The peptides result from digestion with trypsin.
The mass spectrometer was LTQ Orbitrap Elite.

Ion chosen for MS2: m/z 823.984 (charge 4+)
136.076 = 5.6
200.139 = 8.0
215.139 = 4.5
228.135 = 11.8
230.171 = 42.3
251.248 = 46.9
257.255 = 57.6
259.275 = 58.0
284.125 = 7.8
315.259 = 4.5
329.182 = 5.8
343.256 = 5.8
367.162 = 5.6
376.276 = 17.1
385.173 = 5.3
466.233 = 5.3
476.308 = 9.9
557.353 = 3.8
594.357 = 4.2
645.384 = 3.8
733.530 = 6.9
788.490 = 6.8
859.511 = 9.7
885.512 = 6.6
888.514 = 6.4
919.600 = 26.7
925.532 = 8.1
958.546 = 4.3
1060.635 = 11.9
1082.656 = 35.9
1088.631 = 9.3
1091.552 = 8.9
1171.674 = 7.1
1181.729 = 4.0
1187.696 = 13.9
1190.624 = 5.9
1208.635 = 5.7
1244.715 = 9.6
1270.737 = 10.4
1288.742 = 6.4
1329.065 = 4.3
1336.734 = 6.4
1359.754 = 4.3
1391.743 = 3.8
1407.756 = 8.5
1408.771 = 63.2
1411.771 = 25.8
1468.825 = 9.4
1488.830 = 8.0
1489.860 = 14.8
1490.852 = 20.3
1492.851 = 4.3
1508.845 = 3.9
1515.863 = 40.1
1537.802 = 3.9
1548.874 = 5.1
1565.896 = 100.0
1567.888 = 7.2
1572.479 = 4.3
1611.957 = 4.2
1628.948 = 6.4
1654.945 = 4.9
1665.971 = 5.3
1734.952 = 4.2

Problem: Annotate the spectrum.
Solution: 376.276 (y1 +K[TMT6plex]); 733.530 (y2 +K[TMT6plex]); 919.600 (y4 +GE); 1082.656 (y5 +Y); 1181.729 (y6 +V); 1468.825 (y9 +GET); 1565.896 (y10 +P); 888.514 (b4); 1088.631 (b6 +SL); 1187.696 (b7 +V); 594.357 (b7^2+); 1288.742 (b8 +T); 1515.863 (b10 +LN); 1628.948 (b11 +L); 1548.874 (y10-NH3); 1270.737 (b8-H2O); 1611.957 (b11-NH3); 1060.635 (a6); 284.125 (internal PGE); 329.182 (internal TLN); 385.173 (internal PGET); 136.076 (immonium Y); 230.171 (whole tag)

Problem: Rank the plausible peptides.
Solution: [TMT6plex]-GK[TMT6plex]EDSLVTLNLVPGETVYGEK[TMT6plex]K[TMT6plex], almost certain

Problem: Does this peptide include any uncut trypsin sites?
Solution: 2; cleavage was missed after K2 and K21.

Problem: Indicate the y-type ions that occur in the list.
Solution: y1, y2, y4, y5, y6, y9 and y10.

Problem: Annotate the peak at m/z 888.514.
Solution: The signal at m/z 888.514 corresponds to b4, namely the first 4 residues (GKED), charge 1+.

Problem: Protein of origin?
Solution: rRNA 2'-O-methyltransferase fibrillarin (MGAL_10B073723, A0A8B6ENU1), residues 96 to 117.